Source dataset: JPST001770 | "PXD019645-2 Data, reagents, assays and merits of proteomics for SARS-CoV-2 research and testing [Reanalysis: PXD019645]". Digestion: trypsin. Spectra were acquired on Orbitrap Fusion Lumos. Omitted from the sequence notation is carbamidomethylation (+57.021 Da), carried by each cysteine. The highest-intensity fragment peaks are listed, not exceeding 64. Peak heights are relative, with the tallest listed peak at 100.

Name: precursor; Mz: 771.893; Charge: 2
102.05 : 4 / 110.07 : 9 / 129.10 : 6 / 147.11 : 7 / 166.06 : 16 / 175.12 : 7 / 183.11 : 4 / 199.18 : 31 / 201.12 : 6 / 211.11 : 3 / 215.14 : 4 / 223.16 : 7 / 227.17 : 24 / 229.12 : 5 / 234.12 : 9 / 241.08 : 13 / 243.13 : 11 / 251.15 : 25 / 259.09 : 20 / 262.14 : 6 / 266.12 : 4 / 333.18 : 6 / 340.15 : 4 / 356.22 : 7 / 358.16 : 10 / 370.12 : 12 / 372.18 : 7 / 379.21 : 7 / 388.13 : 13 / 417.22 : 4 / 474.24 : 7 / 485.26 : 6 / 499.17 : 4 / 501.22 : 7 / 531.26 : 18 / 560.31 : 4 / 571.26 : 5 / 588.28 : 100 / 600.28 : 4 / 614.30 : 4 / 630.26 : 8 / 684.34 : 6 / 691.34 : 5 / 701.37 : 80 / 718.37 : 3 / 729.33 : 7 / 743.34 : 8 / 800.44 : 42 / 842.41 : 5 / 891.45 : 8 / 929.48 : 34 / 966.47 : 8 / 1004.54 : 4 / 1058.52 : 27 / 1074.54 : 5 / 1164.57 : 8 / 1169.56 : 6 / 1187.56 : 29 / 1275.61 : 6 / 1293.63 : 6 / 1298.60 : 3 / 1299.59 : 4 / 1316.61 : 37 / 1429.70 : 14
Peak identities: 102.05 is imm(E) | 175.12 is y1 | 199.18 is a2 | 201.12 is int. EV-28 | 211.11 is int. EV-18 | 215.14 is int. LE-28 | 227.17 is b2 | 229.12 is int. EV | 241.08 is int. EE-18 | 243.13 is int. LE | 259.09 is int. EE | 340.15 is int. EEV-18 | 356.22 is b3 | 358.16 is int. EEV | 370.12 is int. EEE-18 | 372.18 is int. LEE | 388.13 is int. EEE | 417.22 is y4 | 474.24 is y5 | 485.26 is b4 | 501.22 is int. LEEE | 531.26 is y6 | 571.26 is y7-17 | 588.28 is y7 | 614.30 is b5 | 684.34 is y8-17 | 701.37 is y8 | 743.34 is b6 | 800.44 is y9 | 842.41 is b7 | 929.48 is y10 | 1058.52 is y11 | 1169.56 is y12-18 | 1187.56 is y12 | 1293.63 is b13-18 | 1298.60 is y13-18 | 1316.61 is y13 | 1429.70 is y14
Assignment: ILEEEEVLGGGGQGR
Probability correct: 0.99
Other candidates: none in contention
Chemical formula: C64H107N19O25; Monoisotopic mass: 1541.7686 Da; Share of listed intensity explained: 77%; Precursor neutral mass: 1541.771 Da; Order not fixed by the main ion series: G12-G14